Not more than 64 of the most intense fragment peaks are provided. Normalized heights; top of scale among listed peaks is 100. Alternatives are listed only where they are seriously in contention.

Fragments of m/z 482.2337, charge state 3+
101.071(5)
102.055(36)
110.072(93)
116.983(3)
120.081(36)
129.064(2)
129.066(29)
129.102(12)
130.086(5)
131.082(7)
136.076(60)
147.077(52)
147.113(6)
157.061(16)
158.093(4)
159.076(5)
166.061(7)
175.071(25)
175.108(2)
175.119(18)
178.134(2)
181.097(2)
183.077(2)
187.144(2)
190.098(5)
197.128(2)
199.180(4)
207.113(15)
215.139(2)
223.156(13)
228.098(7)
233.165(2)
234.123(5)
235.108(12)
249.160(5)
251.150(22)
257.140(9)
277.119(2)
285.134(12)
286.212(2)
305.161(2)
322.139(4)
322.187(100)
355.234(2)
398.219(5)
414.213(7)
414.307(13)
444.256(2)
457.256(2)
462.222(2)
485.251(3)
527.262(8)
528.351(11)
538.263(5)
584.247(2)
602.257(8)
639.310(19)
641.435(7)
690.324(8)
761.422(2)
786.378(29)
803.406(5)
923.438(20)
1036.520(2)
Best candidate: SSAYIHFTTDFR
Match confidence: 0.99
Precursor error: +0.7 ppm | Observed mass: 1443.679 Da
Ion assignments:
| m/z | ion |
|---|---|
| 322.187 | y2 |
| 110.072 | immonium H |
| 136.076 | immonium Y |
| 147.077 | a2 |
| 120.081 | immonium F |
| 786.378 | y6 |
| 175.071 | b2 |
| 251.150 | internal-IH |
| 923.438 | y7 |
| 639.310 | y5 |
| 175.119 | y1 |
| 157.061 | b2-H2O |
| 207.113 | internal-AY-CO |
| 223.156 | internal-IH-CO |
| 285.134 | internal-HF |
| 235.108 | internal-AY |
| 257.140 | internal-HF-CO |
| 414.213 | internal-YIH |
| 228.098 | b3-H2O |
| 131.082 | internal-SA-CO |
| 159.076 | internal-SA |
| 398.219 | internal-IHF |
| 538.263 | y4 |
| 158.093 | y1-NH3 |
| 322.139 | internal-SAY |
| 485.251 | internal-AYIH |
| 462.222 | y7(2+) |
| 1036.520 | y8 |
| 305.161 | y2-NH3 |

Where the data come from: Proteins were cut into peptides with trypsin. Analysis was carried out on Q Exactive.